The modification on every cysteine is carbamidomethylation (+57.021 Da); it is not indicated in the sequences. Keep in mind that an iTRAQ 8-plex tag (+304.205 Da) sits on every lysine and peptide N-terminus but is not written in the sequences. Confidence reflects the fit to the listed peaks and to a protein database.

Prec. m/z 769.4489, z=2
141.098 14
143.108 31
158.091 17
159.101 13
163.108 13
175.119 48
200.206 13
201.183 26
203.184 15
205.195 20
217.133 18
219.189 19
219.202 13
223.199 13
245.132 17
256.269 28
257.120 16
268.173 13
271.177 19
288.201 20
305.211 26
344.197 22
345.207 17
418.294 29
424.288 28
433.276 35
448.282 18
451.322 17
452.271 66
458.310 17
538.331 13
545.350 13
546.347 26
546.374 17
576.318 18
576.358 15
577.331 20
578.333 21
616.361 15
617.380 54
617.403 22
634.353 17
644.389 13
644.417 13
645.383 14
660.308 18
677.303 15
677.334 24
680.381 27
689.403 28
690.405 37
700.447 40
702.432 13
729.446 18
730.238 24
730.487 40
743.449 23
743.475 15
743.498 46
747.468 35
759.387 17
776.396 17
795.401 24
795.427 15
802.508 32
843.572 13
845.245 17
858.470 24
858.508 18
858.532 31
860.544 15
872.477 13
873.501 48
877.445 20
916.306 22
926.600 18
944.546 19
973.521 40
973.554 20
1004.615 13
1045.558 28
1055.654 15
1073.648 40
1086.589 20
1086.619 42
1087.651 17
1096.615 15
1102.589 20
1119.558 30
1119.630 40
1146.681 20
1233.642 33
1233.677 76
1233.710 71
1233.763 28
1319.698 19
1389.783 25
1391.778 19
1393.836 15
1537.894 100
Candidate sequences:
- FIDDVVSAVLR [0.90]
Chemical formula: C63[13C]7H116N17[15N]O20
Error: +0.9 ppm
Intensity explained: 19%
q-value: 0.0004
Species: Felis catus
Precursor neutral mass: 1536.883 Da
Residues whose order the peaks leave open: A8-V9
What each peak is: parent at 1537.89 | y1 at 175.12 | y10 at 1086.62 | y9 at 973.52 | a1 at 424.29 | b3 at 680.38 | intact tag at 305.21 | y2 at 288.20 | y2-NH3 at 271.18 | y8 at 858.51 | y4 at 458.31 | y1-NH3 at 158.09 | y7 at 743.48 | b4 at 795.43 | y5 at 545.35 | y6 at 644.42

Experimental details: Species sampled: Felis catus. Cleavage enzyme: trypsin. Data acquired on TripleTOF 5600.